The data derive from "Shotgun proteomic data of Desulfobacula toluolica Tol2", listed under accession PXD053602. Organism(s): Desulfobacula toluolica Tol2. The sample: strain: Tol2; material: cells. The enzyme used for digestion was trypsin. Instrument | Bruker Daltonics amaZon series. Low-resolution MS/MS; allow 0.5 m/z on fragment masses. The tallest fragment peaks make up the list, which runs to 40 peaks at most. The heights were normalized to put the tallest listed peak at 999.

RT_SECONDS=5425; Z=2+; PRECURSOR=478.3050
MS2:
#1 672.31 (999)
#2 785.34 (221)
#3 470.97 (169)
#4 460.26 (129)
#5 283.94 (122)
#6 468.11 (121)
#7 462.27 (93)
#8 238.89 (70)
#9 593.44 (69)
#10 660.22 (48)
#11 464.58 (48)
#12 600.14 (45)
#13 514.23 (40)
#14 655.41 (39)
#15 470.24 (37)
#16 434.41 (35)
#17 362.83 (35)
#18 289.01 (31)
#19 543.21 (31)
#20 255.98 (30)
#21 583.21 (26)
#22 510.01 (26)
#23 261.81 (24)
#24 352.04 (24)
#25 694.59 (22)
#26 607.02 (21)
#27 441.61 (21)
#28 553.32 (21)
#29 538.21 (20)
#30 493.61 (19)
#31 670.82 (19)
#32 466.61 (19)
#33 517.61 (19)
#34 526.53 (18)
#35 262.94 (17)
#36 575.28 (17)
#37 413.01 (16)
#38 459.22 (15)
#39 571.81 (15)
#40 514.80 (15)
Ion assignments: 672.31 (y6), 785.34 (y7), 283.94 (b3), 462.27 (y4), 593.44 (b6), 655.41 (y6-NH3), 255.98 (a3)
Top candidate: IGLPLVTSR (firm)
PTMs: none; Chemical formula: C43H78N12O12; Error: +9.6 ppm; Explained intensity: 56%; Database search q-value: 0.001; Protein: Serine hydroxymethyltransferase (glyA, K0NLA9); Location: 358-366; Observed mass: 954.595 Da